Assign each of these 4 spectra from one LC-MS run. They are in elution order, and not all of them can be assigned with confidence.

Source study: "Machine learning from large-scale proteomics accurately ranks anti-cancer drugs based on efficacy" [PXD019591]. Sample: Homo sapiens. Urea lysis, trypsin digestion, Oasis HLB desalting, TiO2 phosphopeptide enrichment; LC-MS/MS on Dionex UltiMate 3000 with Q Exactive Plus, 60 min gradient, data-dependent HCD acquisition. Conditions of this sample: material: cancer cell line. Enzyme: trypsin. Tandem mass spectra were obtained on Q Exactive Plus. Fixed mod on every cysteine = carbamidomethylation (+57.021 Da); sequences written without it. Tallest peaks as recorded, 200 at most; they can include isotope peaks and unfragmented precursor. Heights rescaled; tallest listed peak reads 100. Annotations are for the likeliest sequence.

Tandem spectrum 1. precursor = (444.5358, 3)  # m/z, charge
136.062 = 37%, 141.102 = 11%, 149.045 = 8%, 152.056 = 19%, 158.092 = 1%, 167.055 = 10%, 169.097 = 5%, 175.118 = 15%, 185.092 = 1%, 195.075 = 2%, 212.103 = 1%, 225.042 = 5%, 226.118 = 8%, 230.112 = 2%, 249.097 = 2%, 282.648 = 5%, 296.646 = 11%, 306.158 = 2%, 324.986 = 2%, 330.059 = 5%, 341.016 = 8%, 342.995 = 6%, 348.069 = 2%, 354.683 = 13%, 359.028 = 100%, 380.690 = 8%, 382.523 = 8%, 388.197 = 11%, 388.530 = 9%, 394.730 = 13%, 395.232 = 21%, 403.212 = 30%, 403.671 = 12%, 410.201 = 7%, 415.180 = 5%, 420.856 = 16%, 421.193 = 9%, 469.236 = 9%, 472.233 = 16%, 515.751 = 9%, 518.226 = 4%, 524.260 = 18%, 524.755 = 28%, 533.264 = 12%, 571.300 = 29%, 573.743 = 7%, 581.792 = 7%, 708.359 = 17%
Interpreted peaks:
m/z 141.102: a2+
m/z 158.092: y1-NH3+
m/z 169.097: b2+
m/z 175.118: y1+
m/z 306.158: y2+
m/z 354.683: y6-H3PO4++
m/z 403.212: y3+
m/z 403.671: y6++
m/z 420.856: y10+++
m/z 421.193: y10+++ isotope
m/z 469.236: y8-H3PO4++
m/z 472.233: y4-H3PO4+
m/z 518.226: y8++
m/z 533.264: y9-H3PO4++
m/z 571.300: y5-H3PO4+
m/z 573.743: y9-NH3++
m/z 581.792: y10-H3PO4++
m/z 708.359: y6-H3PO4+
Assignment: APQTQHVS(ph)PMR
Estimated probability: 99%
Could also be: none
Theoretical neutral mass: 1330.5853 Da
Precursor error: +0.2 ppm

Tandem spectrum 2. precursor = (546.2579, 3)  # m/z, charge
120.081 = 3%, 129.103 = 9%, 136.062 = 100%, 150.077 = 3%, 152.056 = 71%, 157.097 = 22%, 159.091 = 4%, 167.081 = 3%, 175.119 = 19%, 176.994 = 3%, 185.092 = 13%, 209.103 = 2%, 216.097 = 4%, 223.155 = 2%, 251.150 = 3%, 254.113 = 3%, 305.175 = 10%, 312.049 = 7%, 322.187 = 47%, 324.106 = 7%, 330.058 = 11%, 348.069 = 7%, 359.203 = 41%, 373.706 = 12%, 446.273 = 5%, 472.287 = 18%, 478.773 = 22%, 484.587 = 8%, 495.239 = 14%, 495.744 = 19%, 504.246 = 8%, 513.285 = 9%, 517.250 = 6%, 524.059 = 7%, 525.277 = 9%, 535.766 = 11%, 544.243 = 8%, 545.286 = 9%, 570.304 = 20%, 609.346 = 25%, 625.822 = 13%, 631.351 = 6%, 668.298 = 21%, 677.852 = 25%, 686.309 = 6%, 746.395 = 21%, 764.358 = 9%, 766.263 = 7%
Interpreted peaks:
m/z 157.097: a2+
m/z 167.081: b2-H2O+
m/z 175.119: y1+
m/z 185.092: b2+
m/z 254.113: b3-H2O+
m/z 305.175: y5++
m/z 359.203: y3+
m/z 373.706: y6++
m/z 472.287: y4+
m/z 478.773: y8++
m/z 513.285: y9-H3PO4++
m/z 517.250: y13+++
m/z 570.304: y10-H3PO4++
m/z 609.346: y5+
m/z 677.852: y12-H3PO4++
Assignment: SPSQNS(ph)PIHHIPSR
Estimated probability: 99%
Could also be: none
Theoretical neutral mass: 1635.7519 Da
Precursor error: +0.0 ppm

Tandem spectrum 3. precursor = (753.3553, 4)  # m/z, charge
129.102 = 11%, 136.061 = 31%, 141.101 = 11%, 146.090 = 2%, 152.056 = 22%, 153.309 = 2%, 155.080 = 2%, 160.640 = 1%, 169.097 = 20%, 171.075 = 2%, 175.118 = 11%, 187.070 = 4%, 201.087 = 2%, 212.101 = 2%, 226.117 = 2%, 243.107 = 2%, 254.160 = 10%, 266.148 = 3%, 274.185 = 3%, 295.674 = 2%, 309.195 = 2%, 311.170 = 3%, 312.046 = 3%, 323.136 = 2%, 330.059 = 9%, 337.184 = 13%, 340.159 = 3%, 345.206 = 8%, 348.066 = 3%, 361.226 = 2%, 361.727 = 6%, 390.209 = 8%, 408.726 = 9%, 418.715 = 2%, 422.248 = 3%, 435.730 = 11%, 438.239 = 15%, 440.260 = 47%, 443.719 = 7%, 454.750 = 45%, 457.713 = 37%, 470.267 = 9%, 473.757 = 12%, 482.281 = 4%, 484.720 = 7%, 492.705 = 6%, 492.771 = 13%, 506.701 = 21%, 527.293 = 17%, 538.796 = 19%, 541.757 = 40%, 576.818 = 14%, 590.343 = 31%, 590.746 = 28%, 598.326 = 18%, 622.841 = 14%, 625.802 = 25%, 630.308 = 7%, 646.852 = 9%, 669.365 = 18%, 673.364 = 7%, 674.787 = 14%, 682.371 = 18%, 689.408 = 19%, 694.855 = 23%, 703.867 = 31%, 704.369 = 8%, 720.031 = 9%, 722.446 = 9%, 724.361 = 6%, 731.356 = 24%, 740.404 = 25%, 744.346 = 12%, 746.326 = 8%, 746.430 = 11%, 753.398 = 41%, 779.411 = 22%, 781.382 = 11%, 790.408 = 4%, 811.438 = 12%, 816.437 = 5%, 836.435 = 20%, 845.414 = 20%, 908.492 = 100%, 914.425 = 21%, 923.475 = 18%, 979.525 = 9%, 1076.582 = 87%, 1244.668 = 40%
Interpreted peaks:
m/z 175.118: y1+
m/z 254.160: b2+
m/z 266.148: int(PAP)
m/z 274.185: y2+
m/z 295.674: b6++
m/z 337.184: int(PAPA)
m/z 340.159: int(PNQ)
m/z 345.206: b7++
m/z 390.209: y7-H3PO4++
m/z 422.248: b4+
m/z 438.239: b9++
m/z 440.260: y4-H3PO4+
m/z 473.757: b10++
m/z 590.343: b6+
m/z 630.308: b18+++
m/z 689.408: b7+
m/z 724.361: b14++
m/z 746.430: b8+
m/z 779.411: y7-H3PO4+
m/z 781.382: b15++
m/z 836.435: y8-H3PO4+
m/z 845.414: b16++
m/z 923.475: y9-H3PO4+
Assignment: PRPAPAVGEAEDKENQQATSGPNQPS(ph)VR
Estimated probability: 99%
Could also be: none
Theoretical neutral mass: 3009.3942 Da
Precursor error: -0.7 ppm

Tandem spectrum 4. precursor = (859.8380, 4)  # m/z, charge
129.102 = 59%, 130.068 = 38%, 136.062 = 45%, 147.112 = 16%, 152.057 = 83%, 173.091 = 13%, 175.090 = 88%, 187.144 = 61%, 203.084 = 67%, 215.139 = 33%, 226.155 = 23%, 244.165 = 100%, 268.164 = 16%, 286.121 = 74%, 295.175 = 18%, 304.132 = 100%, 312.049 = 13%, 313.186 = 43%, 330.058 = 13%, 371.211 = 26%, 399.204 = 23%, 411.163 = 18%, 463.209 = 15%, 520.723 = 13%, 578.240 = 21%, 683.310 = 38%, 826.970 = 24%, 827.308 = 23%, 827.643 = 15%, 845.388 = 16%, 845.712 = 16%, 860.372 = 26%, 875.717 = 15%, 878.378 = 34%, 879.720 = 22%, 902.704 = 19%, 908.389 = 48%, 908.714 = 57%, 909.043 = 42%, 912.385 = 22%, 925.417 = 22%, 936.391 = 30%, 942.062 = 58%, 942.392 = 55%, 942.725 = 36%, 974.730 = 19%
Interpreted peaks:
m/z 129.102: y1-H2O+
m/z 147.112: y1+
m/z 173.091: int(AT)
m/z 175.090: a2+
m/z 187.144: int(TL-CO)
m/z 203.084: b2+
m/z 215.139: int(TL)
m/z 226.155: y2-H2O+
m/z 244.165: y2+
m/z 286.121: b3-H2O+
m/z 304.132: b3+
m/z 313.186: y3-H3PO4+
m/z 399.204: b4-H2O+
m/z 411.163: y3+
m/z 463.209: y8++
m/z 520.723: y9++
m/z 578.240: y10++
m/z 683.310: y6+
m/z 908.389: y8-NH3+
m/z 925.417: y8+
Assignment: MATLTSGGEKPNKDLES(ph)CS(ph)DDDNQGSKS(ph)PK
Estimated probability: 30%
Could also be: MATLTS(ph)GGEKPNKDLES(ph)CSDDDNQGSKS(ph)PK (prob. 25%); MATLTS(ph)GGEKPNKDLESCS(ph)DDDNQGSKS(ph)PK (prob. 15%); MATLT(ph)SGGEKPNKDLES(ph)CSDDDNQGSKS(ph)PK (prob. 5%); none of these (prob. 25%)
The peaks do not settle the modification site.